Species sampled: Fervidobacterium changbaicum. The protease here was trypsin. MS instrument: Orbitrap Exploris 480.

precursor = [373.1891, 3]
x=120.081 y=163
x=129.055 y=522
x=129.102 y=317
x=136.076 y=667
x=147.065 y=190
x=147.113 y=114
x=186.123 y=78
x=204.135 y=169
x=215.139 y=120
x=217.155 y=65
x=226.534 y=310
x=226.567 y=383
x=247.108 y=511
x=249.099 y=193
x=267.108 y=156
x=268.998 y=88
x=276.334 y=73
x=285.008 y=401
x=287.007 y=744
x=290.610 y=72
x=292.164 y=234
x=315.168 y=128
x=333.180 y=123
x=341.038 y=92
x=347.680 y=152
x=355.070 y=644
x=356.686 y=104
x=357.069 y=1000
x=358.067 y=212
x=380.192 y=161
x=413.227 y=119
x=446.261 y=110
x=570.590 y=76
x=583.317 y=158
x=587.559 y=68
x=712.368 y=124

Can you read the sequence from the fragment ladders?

A precursor at m/z 373.1891 with charge 3+ means a neutral mass of 1116.545 Da.

y series, C-terminal end first, starting from the mass of water plus a proton (19.018):
y1 147.113: +128.095 = K
y2 204.135: +57.022 = G
y3 333.180: +129.045 = E
y4 446.261: +113.081 = L/I
y5 583.317: +137.056 = H
y6 712.368: +129.051 = E
Gap between the last y ion and the whole peptide (MH+): 405.18 = a stretch that the mass alone does not identify

That gives <gap 405.18>EHLEGK; these steps do not settle the rest. Mass does not tell L from I, so L stands for either.

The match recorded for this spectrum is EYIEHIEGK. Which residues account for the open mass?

EYI weighs 405.190, for the gap of 405.18.
Total: 1116.545 Da calculated, 1116.545 Da from the precursor.

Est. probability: 0.99
Annotation:
129.10 y1-H2O
136.08 Imm-Y
147.11 y1
186.12 y2-H2O
204.14 y2
292.16 y5(2+)
315.17 y3-H2O
333.18 y3
347.68 y6-H2O(2+)
356.69 y6(2+)
380.19 int(IEH)
413.23 y7(2+)
446.26 y4
583.32 y5
712.37 y6